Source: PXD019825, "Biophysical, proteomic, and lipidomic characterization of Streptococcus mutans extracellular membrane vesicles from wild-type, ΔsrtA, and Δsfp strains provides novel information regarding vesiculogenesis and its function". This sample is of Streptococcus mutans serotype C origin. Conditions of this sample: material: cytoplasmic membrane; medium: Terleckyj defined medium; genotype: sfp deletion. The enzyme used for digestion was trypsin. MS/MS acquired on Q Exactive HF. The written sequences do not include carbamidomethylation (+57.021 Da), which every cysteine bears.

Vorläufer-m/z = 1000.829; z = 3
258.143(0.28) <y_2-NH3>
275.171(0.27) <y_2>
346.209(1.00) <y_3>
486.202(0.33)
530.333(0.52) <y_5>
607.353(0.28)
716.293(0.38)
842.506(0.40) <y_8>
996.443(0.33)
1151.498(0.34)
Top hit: QYQTLLSYDGVELEFDQEALQAIAQK [low]